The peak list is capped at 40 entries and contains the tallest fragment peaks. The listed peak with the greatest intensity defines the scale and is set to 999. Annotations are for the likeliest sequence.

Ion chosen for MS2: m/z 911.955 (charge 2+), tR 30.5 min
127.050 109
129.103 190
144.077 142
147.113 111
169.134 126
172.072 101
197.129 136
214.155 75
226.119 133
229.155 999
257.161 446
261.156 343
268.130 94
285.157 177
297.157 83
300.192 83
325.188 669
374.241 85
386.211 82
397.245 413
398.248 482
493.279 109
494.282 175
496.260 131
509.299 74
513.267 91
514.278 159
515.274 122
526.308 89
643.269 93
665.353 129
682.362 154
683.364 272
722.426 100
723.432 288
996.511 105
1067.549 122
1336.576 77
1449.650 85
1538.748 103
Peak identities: 147.113 y1 +K, 261.156 y2 +N, 374.241 y3 +I, 996.511 y8, 1067.549 y9 +A, 1538.748 y13, 172.072 b1 +[Carbamidomethyl]-N, 285.157 b2 +L, 643.269 b5 +NDE, 1336.576 b11, 1449.650 b12 +L, 129.103 y1-H2O, 268.130 b2-NH3, 144.077 a1, 257.161 a2
Potential peptides:
1) [Carbamidomethyl]-NLNDEIAHQDELINK	75%
Precursor neutral mass: 1821.895 Da

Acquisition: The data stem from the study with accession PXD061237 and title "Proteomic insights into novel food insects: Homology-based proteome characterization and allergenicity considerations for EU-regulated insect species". Experimental condition: material: dried whole insect powder. The protease used was trypsin. MS used: Q Exactive HF.